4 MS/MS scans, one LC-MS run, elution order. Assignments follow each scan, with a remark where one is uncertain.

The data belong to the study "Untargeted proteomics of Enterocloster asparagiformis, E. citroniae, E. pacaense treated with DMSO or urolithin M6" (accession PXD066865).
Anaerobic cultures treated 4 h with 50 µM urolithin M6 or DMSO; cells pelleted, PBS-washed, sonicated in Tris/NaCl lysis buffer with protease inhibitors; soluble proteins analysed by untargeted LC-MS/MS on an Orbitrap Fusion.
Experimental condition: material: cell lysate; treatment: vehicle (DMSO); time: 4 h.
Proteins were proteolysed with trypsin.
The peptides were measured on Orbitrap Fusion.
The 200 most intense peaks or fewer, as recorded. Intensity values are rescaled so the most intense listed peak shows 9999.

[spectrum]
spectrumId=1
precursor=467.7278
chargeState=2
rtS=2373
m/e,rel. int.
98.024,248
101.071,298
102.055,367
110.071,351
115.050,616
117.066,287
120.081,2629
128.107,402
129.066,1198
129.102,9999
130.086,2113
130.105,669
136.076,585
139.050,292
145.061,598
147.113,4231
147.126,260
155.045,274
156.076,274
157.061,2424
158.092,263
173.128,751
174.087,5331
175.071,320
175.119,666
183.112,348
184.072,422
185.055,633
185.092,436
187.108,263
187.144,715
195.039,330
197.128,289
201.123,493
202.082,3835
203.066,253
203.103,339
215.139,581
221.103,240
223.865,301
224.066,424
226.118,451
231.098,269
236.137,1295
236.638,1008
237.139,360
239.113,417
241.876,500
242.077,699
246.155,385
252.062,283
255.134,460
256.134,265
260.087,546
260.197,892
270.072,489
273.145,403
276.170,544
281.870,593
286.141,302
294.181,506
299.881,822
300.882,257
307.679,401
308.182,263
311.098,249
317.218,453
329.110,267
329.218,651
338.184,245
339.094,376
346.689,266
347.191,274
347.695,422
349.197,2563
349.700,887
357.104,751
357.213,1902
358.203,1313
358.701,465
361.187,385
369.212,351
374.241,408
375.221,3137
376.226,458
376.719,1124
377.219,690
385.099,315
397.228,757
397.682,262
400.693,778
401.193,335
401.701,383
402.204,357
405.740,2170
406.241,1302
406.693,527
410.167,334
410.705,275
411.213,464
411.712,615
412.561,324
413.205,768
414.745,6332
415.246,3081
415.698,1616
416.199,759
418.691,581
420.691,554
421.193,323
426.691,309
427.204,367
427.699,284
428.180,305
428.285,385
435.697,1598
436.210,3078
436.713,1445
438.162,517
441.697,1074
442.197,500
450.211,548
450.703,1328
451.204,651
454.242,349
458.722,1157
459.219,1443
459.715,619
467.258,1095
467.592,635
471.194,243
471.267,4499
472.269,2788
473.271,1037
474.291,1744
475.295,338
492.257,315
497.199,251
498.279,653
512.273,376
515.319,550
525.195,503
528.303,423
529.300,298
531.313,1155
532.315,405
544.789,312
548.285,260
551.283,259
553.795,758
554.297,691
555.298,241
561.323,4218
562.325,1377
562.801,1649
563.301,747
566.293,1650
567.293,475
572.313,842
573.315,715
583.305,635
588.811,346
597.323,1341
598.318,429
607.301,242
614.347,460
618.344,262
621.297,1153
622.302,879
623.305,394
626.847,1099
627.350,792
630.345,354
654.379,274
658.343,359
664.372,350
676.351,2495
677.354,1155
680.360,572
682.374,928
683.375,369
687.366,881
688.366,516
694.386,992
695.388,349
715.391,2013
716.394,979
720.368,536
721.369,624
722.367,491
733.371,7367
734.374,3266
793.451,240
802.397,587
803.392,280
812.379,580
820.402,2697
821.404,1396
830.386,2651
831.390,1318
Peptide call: NSGDSVS[+27.9949]LK
Certainty: high, 90%
Also possible: none close
Modifications: formylation on S7; Share of listed intensity explained: 34%; Measured neutral mass: 933.441 Da
Fragment assignments: 129.10 [y1-H2O+] | 130.09 [y1-NH3+] | 130.11 [y1-H2O+ isotope] | 147.11 [y1+] | 174.09 [a2+] | 184.07 [b2-H2O+] | 185.06 [b2-NH3+] | 202.08 [b2+] | 242.08 [b3-NH3+] | 260.09 [int SGD] | 260.20 [y2+] | 357.10 [b4-NH3+] | 357.21 [y3-H2O+] | 375.22 [y3+] | 376.23 [y3+ isotope] | 401.70 [y8-H2O++] | 402.20 [y8-H2O++ isotope] | 410.71 [y8++] | 458.72 [p-H2O++] | 474.29 [y4+] | 475.30 [y4+ isotope] | 561.32 [y5+] | 562.33 [y5+ isotope] | 658.34 [y6-H2O+] | 676.35 [y6+] | 677.35 [y6+ isotope] | 733.37 [y7+] | 734.37 [y7+ isotope] | 802.40 [y8-H2O+] | 820.40 [y8+] | 821.40 [y8+ isotope]

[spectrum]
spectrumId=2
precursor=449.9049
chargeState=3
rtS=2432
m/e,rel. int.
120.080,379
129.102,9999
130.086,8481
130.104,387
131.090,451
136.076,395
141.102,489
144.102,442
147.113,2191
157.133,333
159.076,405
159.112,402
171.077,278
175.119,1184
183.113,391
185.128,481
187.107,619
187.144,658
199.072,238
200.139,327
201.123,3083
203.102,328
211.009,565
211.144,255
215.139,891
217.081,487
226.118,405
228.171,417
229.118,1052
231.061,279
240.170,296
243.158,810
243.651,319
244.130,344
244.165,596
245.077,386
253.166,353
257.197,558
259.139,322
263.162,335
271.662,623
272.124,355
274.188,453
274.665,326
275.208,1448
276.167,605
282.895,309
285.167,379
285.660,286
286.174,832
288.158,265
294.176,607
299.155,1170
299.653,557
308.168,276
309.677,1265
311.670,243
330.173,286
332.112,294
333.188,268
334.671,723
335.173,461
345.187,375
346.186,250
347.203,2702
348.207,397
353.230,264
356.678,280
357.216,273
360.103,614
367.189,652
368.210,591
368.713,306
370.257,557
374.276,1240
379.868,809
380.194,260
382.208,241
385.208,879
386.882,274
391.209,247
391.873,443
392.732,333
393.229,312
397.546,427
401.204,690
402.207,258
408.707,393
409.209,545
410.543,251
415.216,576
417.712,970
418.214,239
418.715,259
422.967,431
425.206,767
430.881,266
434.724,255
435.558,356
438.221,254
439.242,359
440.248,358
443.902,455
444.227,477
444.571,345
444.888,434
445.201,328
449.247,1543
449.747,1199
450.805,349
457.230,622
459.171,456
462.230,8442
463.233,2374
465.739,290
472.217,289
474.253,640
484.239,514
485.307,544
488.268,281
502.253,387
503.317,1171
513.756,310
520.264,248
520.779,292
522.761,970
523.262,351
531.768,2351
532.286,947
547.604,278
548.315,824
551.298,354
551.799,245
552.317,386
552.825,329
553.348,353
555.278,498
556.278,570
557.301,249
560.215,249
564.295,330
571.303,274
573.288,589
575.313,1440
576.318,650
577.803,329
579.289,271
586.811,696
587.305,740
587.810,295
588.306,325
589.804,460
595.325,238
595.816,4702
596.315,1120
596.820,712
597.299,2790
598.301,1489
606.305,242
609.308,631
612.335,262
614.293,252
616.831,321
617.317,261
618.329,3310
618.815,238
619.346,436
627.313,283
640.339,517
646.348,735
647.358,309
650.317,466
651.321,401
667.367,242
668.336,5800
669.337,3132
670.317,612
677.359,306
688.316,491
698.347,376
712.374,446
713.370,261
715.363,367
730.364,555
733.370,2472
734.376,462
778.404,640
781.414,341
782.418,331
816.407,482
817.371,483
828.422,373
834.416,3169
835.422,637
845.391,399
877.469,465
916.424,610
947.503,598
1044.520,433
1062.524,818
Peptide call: VK[+58.0055]DLTDDEVKK
Certainty: low, 55%
Also possible: none close
Measured neutral mass: 1346.693 Da
Fragment assignments: 129.10 [y1-H2O+] | 130.09 [y1-NH3+] | 130.10 [y1-H2O+ isotope] | 131.09 [y1-NH3+ isotope] | 147.11 [y1+] | 243.16 [y4-H2O++] | 243.65 [y4-NH3++] | 257.20 [y2-H2O+] | 275.21 [y2+] | 286.17 [b2+] | 308.17 [b5++] | 309.68 [y5++] | 356.68 [b6-H2O++] | 360.10 [int DDE] | 367.19 [y6++] | 374.28 [y3+] | 401.20 [b3+] | 402.21 [b3+ isotope] | 408.71 [y7-H2O++] | 415.22 [int K[+58.0055]DL] | 417.71 [y7++] | 418.21 [y7++ isotope] | 443.90 [p-H2O+++] | 444.23 [p-NH3+++] | 459.17 [int DDEV] | 465.74 [y8-NH3++] | 474.25 [y8++] | 485.31 [y4-H2O+] | 503.32 [y4+] | 522.76 [y9-H2O++] | 523.26 [y9-H2O++ isotope] | 531.77 [y9++] | 715.36 [y6-H2O+] | 730.36 [b6+] | 733.37 [y6+] | 734.38 [y6+ isotope] | 816.41 [y7-H2O+] | 834.42 [y7+] | 835.42 [y7+ isotope] | 845.39 [b7+] | 947.50 [y8+] | 1044.52 [y9-H2O+] | 1062.52 [y9+]

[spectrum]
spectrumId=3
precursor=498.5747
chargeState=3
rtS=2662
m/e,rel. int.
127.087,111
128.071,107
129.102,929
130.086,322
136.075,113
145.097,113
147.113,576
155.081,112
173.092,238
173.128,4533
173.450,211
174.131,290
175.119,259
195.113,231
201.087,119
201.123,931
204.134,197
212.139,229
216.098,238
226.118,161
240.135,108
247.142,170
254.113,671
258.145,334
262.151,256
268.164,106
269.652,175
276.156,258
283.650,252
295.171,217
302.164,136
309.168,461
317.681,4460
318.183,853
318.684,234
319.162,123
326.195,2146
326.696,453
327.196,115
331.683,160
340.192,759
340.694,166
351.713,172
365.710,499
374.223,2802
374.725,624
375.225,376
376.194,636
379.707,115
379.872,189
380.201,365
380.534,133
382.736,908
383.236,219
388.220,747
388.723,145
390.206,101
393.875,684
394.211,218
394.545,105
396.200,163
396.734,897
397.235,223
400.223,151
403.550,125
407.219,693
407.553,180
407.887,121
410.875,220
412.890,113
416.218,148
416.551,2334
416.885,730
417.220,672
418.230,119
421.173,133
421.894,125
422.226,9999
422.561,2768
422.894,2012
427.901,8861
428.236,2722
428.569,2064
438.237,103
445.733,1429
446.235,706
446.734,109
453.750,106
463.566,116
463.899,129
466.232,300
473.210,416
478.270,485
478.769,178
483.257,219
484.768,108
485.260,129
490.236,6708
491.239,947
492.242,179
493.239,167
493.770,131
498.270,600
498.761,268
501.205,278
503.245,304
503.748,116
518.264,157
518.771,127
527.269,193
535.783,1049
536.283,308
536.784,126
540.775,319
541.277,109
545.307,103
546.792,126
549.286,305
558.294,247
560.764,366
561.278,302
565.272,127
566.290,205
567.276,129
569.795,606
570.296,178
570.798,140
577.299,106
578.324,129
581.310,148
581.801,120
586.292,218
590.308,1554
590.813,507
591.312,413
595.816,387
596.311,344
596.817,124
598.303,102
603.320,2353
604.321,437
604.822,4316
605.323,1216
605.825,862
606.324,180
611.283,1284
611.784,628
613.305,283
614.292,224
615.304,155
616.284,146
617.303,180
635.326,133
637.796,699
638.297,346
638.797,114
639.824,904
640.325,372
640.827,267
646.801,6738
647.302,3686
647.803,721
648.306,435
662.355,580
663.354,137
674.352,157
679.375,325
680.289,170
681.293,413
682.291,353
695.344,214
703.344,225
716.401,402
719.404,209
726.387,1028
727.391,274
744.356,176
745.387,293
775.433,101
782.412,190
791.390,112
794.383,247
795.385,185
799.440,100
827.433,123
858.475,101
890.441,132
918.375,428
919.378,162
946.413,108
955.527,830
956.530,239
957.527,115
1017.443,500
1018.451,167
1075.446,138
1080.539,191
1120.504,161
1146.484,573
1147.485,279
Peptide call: SLATDDTREEVEK picked at isotope +1
Certainty: very high, 99%
Also possible: none close
Modifications: none; Share of listed intensity explained: 21%; Measured neutral mass: 1492.702 Da (M+1 peak)
Fragment assignments: 129.10 [y1-H2O+] | 130.09 [y1-NH3+] | 147.11 [y1+] | 173.13 [a2+] | 174.13 [a2+ isotope] | 201.12 [b2+] | 258.15 [y2-H2O+] | 276.16 [y2+] | 445.73 [y7++] | 446.24 [y7++ isotope] | 446.73 [y7++ 2nd isotope] | 503.25 [y8++] | 503.75 [y8++ isotope] | 560.76 [y9++] | 611.28 [y10++] | 611.78 [y10++ isotope] | 615.30 [y5-H2O+] | 616.28 [y5-NH3+] | 637.80 [y11-H2O++] | 638.30 [y11-H2O++ isotope] | 638.80 [y11-H2O++ 2nd isotope] | 646.80 [y11++] | 647.30 [y11++ isotope] | 647.80 [y11++ 2nd isotope] | 648.31 [y11++ 3rd isotope] | 703.34 [y12++] | 1120.50 [y9+]

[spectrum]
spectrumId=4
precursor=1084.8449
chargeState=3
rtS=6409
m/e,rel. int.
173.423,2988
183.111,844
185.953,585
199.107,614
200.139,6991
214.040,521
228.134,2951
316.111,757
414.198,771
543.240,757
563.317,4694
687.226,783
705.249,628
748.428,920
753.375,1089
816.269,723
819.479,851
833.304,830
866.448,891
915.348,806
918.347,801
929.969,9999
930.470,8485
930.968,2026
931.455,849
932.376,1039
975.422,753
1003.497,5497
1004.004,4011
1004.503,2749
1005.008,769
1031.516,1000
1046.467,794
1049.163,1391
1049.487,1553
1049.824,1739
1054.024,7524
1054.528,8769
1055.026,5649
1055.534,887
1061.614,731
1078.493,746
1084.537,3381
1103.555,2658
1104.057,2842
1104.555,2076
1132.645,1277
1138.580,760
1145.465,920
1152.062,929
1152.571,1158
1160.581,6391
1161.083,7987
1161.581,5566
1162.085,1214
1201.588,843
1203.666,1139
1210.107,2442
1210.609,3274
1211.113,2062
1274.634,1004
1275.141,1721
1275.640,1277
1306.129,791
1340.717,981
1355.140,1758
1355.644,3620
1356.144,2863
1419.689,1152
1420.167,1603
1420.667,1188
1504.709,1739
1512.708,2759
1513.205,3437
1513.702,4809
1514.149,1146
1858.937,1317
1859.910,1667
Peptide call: NIGEEC[+58.0055]EVNVTFPEEYHAAELAGKPATFK picked at isotope +1
Certainty: high, 90%
Also possible: none close
Measured neutral mass: 3251.513 Da (M+1 peak)
Fragment assignments: 200.14 [a2+] | 228.13 [b2+] | 316.11 [int GEE] | 414.20 [b4+] | 543.24 [b5+] | 563.32 [y5+] | 687.23 [b6-NH3+] | 748.43 [y7+] | 816.27 [b7-NH3+] | 819.48 [y8+] | 833.30 [b7+] | 915.35 [b8-NH3+] | 929.97 [y17++] | 930.47 [y17++ isotope] | 930.97 [y17++ 2nd isotope] | 932.38 [b8+] | 1003.50 [y18++] | 1004.00 [y18++ isotope] | 1004.50 [y18++ 2nd isotope] | 1005.01 [y18++ 3rd isotope] | 1054.02 [y19++] | 1054.53 [y19++ isotope] | 1055.03 [y19++ 2nd isotope] | 1055.53 [y19++ 3rd isotope] | 1061.61 [y10+] | 1078.49 [p-H2O+++] | 1103.56 [y20++] | 1104.06 [y20++ isotope] | 1104.56 [y20++ 2nd isotope] | 1132.65 [y11+] | 1145.47 [b10+] | 1152.06 [y21-NH3++] | 1152.57 [y21-NH3++ isotope] | 1160.58 [y21++] | 1161.08 [y21++ isotope] | 1161.58 [y21++ 2nd isotope] | 1162.09 [y21++ 3rd isotope] | 1201.59 [y22-NH3++] | 1203.67 [y12+] | 1210.11 [y22++] | 1210.61 [y22++ isotope] | 1211.11 [y22++ 2nd isotope] | 1274.63 [y23++] | 1275.14 [y23++ isotope] | 1275.64 [y23++ 2nd isotope] | 1340.72 [y13+] | 1355.14 [y24++] | 1355.64 [y24++ isotope] | 1356.14 [y24++ 2nd isotope] | 1419.69 [y25++] | 1420.17 [b26-H2O++] | 1420.67 [b26-H2O++ isotope] | 1512.71 [y27++] | 1513.21 [y27++ isotope] | 1513.70 [y27++ 2nd isotope] | 1858.94 [y17+]